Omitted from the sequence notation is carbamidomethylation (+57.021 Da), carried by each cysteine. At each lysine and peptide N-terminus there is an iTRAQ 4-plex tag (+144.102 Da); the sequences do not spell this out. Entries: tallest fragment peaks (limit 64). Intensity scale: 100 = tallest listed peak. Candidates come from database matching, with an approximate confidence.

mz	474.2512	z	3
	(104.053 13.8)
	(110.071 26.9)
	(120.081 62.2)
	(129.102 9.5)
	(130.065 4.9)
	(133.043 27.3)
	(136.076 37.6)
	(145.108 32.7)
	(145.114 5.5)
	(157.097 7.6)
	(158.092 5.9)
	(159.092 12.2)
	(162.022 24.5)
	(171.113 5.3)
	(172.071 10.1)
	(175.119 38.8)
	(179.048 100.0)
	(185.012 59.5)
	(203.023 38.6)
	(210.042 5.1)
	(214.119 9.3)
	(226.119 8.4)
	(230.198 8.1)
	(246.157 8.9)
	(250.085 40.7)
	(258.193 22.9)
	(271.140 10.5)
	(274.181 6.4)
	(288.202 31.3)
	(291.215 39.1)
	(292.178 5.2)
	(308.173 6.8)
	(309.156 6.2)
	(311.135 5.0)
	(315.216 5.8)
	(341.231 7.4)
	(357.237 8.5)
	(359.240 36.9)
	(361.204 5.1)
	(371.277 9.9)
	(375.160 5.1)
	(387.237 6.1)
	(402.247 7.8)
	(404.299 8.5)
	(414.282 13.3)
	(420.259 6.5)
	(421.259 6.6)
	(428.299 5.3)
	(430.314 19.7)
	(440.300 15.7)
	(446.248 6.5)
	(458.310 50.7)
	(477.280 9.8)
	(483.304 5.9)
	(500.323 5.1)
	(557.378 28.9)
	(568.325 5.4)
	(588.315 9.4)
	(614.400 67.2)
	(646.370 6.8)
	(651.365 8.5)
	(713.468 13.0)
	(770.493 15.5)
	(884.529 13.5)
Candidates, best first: {"ITVVGVGNVGMAC": "firm"}
Mass error: -1.3 ppm; Explained intensity: 46%; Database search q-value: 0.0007; Source protein: L-lactate dehydrogenase C chain (Ldhc, P00342); Protein positions: 23-35; Protein's organism: Mus musculus; Specificity: one end was not made by the enzyme; Order taken from the database: V9-M11
Ion assignments: 179.048 -> y1, 614.400 -> b5, 458.310 -> b3, 250.085 -> y2, 359.240 -> b2, 145.108 -> whole tag, 557.378 -> b4, 133.043 -> imm C(cam), 258.193 -> b1, 430.314 -> a3, 440.300 -> b3-H2O, 770.493 -> b7, 104.053 -> imm M, 884.529 -> b8, 713.468 -> b6, 271.140 -> internal VGN, 214.119 -> internal GVG, 230.198 -> a1, 341.231 -> b2-H2O

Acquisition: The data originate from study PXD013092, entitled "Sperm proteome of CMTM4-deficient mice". Sample origin: Mus musculus. Conditions of this sample: material: sperm; itraq mix: Cmtm4 knockout and wild type. The sample was digested using trypsin. Mass spectrometer used: Q Exactive.